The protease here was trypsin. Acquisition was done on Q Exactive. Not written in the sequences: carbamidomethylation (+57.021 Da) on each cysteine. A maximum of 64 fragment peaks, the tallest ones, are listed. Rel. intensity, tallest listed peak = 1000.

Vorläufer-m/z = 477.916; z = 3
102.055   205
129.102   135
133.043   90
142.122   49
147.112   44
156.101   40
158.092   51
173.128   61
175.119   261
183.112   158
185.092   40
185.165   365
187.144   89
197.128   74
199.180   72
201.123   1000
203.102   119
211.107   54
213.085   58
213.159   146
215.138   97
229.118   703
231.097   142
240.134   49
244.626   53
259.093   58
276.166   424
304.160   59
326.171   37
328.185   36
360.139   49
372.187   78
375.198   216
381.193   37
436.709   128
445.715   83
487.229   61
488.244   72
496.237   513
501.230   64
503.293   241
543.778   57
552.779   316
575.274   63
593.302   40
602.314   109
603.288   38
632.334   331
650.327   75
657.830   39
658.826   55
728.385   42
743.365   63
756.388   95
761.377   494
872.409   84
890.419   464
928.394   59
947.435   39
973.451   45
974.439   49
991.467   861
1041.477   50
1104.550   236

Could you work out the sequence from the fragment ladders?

The precursor is at m/z 477.916, its charge is 3+, and its neutral mass is 1430.726 Da.

We read the y series from the C-terminus, starting from water plus a proton (19.018):
y1 175.119: +156.101 = R
y2 304.160: +129.041 = E
y3 375.198: +71.038 = A
y4 503.293: +128.095 = K
y5 632.334: +129.041 = E
y6 761.377: +129.043 = E
y7 890.419: +129.042 = E
y8 991.467: +101.048 = T
y9 1104.550: +113.083 = L/I
Between the last y ion and the whole peptide (MH+): 327.18 = a gap, left open

Beginning at a proton (1.007), read the b ions from the N-terminus:
b2 229.118: +228.111 = perhaps D + L/I, or E + V, or M + P (order unknown)
b3 328.185: +99.067 = V

Partial sequence: {228.111}VLTEEEKAER. Any L could be I.

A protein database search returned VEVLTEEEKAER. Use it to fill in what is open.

228.111: VE, 228.111 by calculation
The peptide's calculated mass is 1430.725 Da.

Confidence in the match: secure
Matched peaks:
a2	201.12
y8	991.47
b2	229.12
y8++	496.24
y6	761.38
y7	890.42
int(VL-CO)	185.17
y5	632.33
y9++	552.78
y1	175.12
y4	503.29
y9	1104.55
y3	375.20
imm. E	102.06
int(VL)	213.16
int(TE)	231.10
y7-H2O++	436.71
int(TE-CO)	203.10
y10++	602.31
int(LT)	215.14
int(LT-CO)	187.14
y7-H2O	872.41
y7++	445.72
y6-H2O++	372.19
int(LT-H2O)	197.13
y6-H2O	743.37
y8-H2O++	487.23
y2	304.16
int(EE)	259.09
int(TE-H2O)	213.09
y9-H2O++	543.78
b2-H2O	211.11
y1-NH3	158.09
int(TEE)	360.14
y8-NH3	974.44
y8-H2O	973.45
y11-H2O++	657.83
y6++	381.19
b3	328.19